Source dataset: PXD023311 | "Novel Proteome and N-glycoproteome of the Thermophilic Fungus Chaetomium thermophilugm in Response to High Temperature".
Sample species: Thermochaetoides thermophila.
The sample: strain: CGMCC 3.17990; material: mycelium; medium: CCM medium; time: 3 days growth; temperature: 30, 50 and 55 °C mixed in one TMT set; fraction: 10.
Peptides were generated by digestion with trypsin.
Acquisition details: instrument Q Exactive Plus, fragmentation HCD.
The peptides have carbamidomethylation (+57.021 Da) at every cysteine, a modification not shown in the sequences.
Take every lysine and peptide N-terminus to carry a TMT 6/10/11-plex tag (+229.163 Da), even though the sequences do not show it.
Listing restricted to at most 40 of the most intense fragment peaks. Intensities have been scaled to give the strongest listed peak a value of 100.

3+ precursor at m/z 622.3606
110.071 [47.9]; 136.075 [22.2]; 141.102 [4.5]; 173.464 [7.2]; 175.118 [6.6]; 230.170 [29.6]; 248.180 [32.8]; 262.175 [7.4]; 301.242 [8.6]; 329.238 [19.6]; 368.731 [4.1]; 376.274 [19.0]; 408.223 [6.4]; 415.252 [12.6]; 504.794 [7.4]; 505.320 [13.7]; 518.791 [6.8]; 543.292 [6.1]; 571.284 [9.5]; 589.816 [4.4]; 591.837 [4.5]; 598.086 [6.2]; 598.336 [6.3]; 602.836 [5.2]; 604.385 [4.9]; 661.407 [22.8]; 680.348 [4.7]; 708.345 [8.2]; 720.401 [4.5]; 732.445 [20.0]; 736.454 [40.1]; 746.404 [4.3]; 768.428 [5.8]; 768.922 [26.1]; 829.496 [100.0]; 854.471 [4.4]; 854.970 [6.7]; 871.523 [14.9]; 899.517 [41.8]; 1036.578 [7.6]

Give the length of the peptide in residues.
Length: 13 residues.

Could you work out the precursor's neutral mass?
Using (m/z − 1.00728) × 3, the mass is 1864.060 Da.

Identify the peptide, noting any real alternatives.
VPPVNYHPAGVEK, probability 0.99

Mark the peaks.
y1: 376.274
y2: 505.320
y3: 604.385
y4: 661.407
y5: 732.445
y6: 829.496
y6^2: 415.252
y11^2: 720.401
y12^2: 768.922
b1: 329.238
b5: 736.454
b6: 899.517
b7: 1036.578
b7^2: 518.791
b9^2: 602.836
a1: 301.242
a6: 871.523
internal PPVN: 408.223
internal PPVNY: 571.284
internal PPVNYH: 708.345
immonium H: 110.071
immonium Y: 136.075
intact tag: 230.170